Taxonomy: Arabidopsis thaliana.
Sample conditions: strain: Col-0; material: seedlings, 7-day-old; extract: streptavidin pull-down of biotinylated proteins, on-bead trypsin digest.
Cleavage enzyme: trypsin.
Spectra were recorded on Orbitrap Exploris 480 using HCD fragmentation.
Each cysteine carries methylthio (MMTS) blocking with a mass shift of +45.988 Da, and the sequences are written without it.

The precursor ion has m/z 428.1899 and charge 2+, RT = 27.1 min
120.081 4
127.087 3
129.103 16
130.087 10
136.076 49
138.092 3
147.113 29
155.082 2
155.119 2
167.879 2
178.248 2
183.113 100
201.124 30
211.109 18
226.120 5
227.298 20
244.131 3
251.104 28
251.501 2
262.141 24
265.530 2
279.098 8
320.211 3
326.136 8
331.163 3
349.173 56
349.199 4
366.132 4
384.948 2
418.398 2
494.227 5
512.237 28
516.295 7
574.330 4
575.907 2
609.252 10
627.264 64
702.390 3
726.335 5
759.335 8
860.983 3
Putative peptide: EVDYSDK
Estimated probability: 0.99
Modified residues: none | Chemical formula: C36H54N8O16 | Calculated mass: 854.3658 Da | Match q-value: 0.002 | Neutral mass: 854.365 Da
Peak annotations: y1-18 129.103, y1-17 130.087, imm. Y 136.076, y1 147.113, a2 201.124, b2-18 211.109, y2-18 244.131, internal-YS 251.104, y2 262.141, internal-DY 279.098, b3-18 326.136, y3-18 331.163, y3 349.173, internal-DYS 366.132, y4-18 494.227, y4 512.237, y5-18 609.252, y5 627.264, y6 726.335